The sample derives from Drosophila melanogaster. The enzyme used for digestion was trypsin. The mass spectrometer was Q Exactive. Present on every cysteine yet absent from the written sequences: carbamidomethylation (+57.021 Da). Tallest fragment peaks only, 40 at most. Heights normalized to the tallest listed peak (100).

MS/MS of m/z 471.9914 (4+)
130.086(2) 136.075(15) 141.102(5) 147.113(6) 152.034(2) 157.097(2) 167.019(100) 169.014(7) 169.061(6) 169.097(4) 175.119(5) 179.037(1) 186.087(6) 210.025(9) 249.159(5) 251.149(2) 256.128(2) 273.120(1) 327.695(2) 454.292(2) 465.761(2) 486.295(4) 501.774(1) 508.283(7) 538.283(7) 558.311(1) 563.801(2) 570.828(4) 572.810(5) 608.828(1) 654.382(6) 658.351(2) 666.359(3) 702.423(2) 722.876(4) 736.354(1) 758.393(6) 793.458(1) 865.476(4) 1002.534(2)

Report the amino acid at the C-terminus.
The residue is lysine (K).

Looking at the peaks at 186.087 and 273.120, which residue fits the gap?
The gap comes to 87.033. The residue that fits is serine (S), residue mass 87.032.

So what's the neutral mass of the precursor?
1883.936 Da, calculated as (m/z − 1.00728) × 4.

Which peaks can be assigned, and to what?
147.113,y1 +K
702.423,y6
865.476,y7 +Y
1002.534,y8 +H
501.774,y8²⁺
558.311,y9²⁺ +L
658.351,y11²⁺ +AE
722.876,y12²⁺ +E
758.393,y13²⁺ +A
538.283,y14³⁺ +P
186.087,b2 +GQ
273.120,b3 +S
130.086,y1-NH3
169.061,b2-NH3
256.128,int. SPA
136.075,immonium Y

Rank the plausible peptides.
GQSPAEAELHYLENAKK 0.99

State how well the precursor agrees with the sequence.
That is an error of -0.7 ppm, since the calculated m/z is 471.9917.

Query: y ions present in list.
y1, y6, y7, y8, y9, y11, y12, y13 and y14.

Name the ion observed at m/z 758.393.
Peak m/z 758.393 -> y13²⁺: the last 13 residues (AEAELHYLENAKK), charge 2+.

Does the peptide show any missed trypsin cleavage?
Count: 1. Location: after K16.